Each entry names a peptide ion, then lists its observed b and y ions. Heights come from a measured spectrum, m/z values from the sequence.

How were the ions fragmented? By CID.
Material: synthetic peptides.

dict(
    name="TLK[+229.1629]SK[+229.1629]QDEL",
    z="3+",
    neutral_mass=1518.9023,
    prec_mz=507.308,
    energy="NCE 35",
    mz_values=[215.139, 261.145, 286.702, 330.218, 376.171, 431.248, 474.764, 572.397, 630.390, 653.393, 659.429, 694.911, 709.935, 861.488, 948.520],
    intensity_values=[102, 68, 85, 51, 203, 17, 288, 982, 931, 999, 34, 254, 34, 51, 51],
    annotation=["b2", "y2", "b3^2", "b4^2", "y3", "y5^2", "y6^2", "b3", "b7^2", "y7^2", "b4", "b8^2", "y8^2", "y5", "y6"]
)

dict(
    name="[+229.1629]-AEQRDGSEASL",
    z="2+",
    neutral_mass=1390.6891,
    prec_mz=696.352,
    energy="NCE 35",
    mz_values=[219.134, 301.207, 415.222, 417.701, 430.250, 443.733, 487.249, 506.246, 546.252, 551.770, 558.308, 563.267, 587.289, 630.805, 678.294, 714.410, 829.437, 834.395, 962.454, 1091.496, 1102.533, 1173.570],
    intensity_values=[20, 70, 999, 20, 410, 20, 60, 10, 40, 639, 90, 40, 230, 460, 699, 50, 180, 30, 260, 60, 40, 30],
    annotation=["y2", "b1", "b5^2", "y8^2", "b2", "b6^2", "b7^2", "y5", "y10^2", "b8^2", "b3", "y6", "b9^2", "b10^2", "y7", "b4", "b5", "y8", "y9", "y10", "b8", "b9"]
)

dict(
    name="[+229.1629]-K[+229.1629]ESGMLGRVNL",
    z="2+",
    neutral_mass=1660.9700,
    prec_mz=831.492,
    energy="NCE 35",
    mz_values=[496.286, 552.828, 558.336, 581.339, 587.428, 659.389, 671.420, 708.924, 716.471, 765.945, 802.460, 803.503, 859.482, 860.524, 946.514, 991.565, 1075.556, 1104.649, 1161.670],
    intensity_values=[33, 49, 65, 33, 147, 311, 65, 147, 229, 999, 65, 131, 65, 33, 295, 65, 131, 82, 33],
    annotation=["b5^2", "b6^2", "y5", "b7^2", "b1", "b8^2", "y6", "b9^2", "b2", "b10^2", "y7", "b3", "y8", "b4", "y9", "b5", "y10", "b6", "b7"]
)

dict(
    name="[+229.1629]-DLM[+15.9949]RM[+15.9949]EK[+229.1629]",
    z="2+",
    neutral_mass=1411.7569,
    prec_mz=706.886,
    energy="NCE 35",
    mz_values=[345.197, 376.276, 454.730, 458.281, 505.318, 519.252, 534.791, 605.317, 652.354, 761.418, 808.455, 908.453, 955.490, 1037.496, 1068.574],
    intensity_values=[109, 185, 11, 22, 43, 43, 999, 33, 54, 43, 22, 11, 11, 109, 54],
    annotation=["b1", "y1", "b5^2", "b2", "y2", "b6^2", "y6^2", "b3", "y3", "b4", "y4", "b5", "y5", "b6", "y6"]
)

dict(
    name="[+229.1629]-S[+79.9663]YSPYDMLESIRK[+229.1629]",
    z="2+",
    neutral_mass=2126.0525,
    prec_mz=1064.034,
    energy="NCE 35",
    mz_values=[376.276, 397.169, 532.377, 553.334, 560.232, 610.847, 645.461, 647.264, 692.379, 732.493, 740.905, 744.317, 784.421, 861.536, 865.953, 876.399, 907.380, 974.620, 1022.407, 1105.660, 1153.447, 1220.687, 1266.531, 1383.750, 1395.574, 1480.803, 1482.606, 1567.835, 1730.898, 1751.791],
    intensity_values=[180, 40, 60, 30, 40, 30, 50, 30, 20, 210, 60, 30, 70, 70, 70, 999, 90, 120, 569, 699, 20, 50, 20, 20, 70, 240, 100, 70, 40, 30],
    annotation=["y1", "b1", "y2", "y7^2", "b2", "y8^2", "y3", "b3", "y9^2", "y4", "y10^2", "b4", "y11^2", "y5", "y12^2", "b12^2", "b5", "y6", "b6", "y7", "b7", "y8", "b8", "y9", "b9", "y10", "b10", "y11", "y12", "b12"]
)

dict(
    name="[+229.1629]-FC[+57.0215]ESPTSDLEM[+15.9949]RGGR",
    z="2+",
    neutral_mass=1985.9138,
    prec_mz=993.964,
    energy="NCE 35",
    mz_values=[661.312, 666.312, 753.344, 834.425, 906.908, 949.452, 1153.503, 1321.616, 1395.630],
    intensity_values=[222, 333, 222, 444, 111, 111, 999, 111, 222],
    annotation=["y12^2", "b3", "b4", "y7", "b14^2", "y8", "b8", "y12", "b10"]
)